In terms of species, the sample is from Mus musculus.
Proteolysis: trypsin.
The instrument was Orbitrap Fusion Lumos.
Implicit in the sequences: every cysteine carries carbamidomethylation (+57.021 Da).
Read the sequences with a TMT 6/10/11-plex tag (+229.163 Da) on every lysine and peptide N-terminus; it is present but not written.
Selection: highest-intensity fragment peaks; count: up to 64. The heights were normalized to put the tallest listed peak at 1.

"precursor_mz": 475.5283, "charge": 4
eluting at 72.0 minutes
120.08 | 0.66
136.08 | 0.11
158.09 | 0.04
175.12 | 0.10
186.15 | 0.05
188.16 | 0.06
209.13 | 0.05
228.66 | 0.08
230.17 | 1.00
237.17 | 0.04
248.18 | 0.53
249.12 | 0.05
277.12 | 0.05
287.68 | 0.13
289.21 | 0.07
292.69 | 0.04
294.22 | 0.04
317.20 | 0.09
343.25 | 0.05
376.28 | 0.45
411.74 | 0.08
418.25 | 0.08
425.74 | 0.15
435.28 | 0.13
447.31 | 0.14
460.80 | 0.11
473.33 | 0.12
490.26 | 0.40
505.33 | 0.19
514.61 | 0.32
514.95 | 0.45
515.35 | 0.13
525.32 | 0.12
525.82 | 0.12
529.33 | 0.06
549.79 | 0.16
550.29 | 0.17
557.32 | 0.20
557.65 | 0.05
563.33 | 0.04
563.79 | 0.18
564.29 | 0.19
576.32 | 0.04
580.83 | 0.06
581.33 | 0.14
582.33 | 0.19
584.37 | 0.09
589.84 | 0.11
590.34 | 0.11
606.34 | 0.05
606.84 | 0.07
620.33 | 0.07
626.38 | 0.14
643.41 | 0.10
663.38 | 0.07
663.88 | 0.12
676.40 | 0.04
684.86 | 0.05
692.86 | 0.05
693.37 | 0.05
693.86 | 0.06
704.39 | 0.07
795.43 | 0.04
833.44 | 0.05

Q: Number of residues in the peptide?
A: Number of residues: 11.

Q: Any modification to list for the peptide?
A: Modifications to report: none.

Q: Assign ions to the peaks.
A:
ion	m/z
y1 +K	376.28
y5²⁺	460.80
y6²⁺ +E	525.32
y7²⁺ +E	589.84
y8²⁺ +F	663.38
b1 +S	317.20
b2 +T	418.25
b3²⁺ +R	287.68
b5²⁺ +FE	425.74
b6²⁺ +E	490.26
b7²⁺ +F	563.79
b8²⁺ +L	620.33
y2-NH3	515.35
y3-NH3	643.41
y7-H2O²⁺	580.83
y7-NH3²⁺	581.33
b3-NH3	557.32
b4-NH3	704.39
b5-NH3	833.44
a1	289.21
imm(F)	120.08
tag ion	230.17
y6²⁺ M+1	525.82
b7²⁺ M+1	564.29
y7²⁺ M+1	590.34
y8²⁺ M+1	663.88

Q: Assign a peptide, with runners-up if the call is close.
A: STRFEEFLQRK (0.99)

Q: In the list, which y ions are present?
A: y1, y5, y6, y7 and y8.

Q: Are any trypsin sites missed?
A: Total missed: 2 (after R3 and R10).

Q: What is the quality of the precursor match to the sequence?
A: Referenced to the computed m/z of 475.5268, the error is +3.2 ppm.

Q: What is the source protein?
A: 2-oxoglutarate dehydrogenase complex component E1 (Ogdh, Q60597), residues 261 to 271.